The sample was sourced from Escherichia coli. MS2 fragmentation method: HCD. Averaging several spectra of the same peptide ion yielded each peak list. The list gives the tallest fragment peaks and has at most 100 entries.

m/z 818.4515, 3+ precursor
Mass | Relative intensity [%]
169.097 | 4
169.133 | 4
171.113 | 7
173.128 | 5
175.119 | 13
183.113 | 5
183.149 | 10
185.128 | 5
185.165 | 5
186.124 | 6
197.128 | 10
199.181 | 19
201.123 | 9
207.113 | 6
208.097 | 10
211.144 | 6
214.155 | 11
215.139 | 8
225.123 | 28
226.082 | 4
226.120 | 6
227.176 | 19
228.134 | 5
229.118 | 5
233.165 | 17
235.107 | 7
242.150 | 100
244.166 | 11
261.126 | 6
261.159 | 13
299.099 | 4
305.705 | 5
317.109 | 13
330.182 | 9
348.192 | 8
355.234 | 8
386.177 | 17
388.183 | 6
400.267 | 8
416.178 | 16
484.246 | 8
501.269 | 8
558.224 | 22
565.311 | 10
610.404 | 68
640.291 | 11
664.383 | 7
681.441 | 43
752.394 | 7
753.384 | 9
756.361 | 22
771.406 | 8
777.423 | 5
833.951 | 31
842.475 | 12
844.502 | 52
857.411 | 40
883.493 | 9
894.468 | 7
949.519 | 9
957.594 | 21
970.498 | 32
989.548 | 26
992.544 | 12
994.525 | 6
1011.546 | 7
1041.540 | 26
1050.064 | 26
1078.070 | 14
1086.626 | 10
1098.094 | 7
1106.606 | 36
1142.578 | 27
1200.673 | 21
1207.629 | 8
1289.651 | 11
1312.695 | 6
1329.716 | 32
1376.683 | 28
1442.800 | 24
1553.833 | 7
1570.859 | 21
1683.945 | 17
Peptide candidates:
  LQIN(+0.98)SNVLQIENELYAPIRPK, likely
  LQINSN(+0.98)VLQIENELYAPIRPK, unlikely
The peaks do not settle the modification site.
Protein: Glutamate--cysteine ligase (gshA, P0A6W9) | Protein's organism: Escherichia coli
Peaks accounted for for the leading candidate:
internal AP: 169.097
internal PI-CO: 183.149
internal IN(+0.98)-CO: 201.123
internal YA-CO: 207.113
internal PI: 211.144
a2: 214.155
b2-NH3: 225.123
internal IN(+0.98): 229.118
internal YA: 235.107
b2: 242.150
y2: 244.166
internal N(+0.98)SN-H2O: 299.099
y5 2+: 305.705
internal N(+0.98)SN: 317.109
internal LYA: 348.192
b3: 355.234
y3: 400.267
internal N(+0.98)SNV: 416.178
y5: 610.404
y6: 681.441
b7-H2O: 752.394
b7-NH3: 753.384
y13-NH3 2+: 777.423
y14 2+: 842.475
y7: 844.502
b8: 883.493
y8: 957.594
y17 2+: 992.544
b9-NH3: 994.525
b9: 1011.546
y18-NH3 2+: 1041.540
y18 2+: 1050.064
y9: 1086.626
y19-NH3 2+: 1098.094
y19 2+: 1106.606
y10: 1200.673
y11-NH3: 1312.695
y11: 1329.716
y12: 1442.800
y13-NH3: 1553.833
y13: 1570.859
y14: 1683.945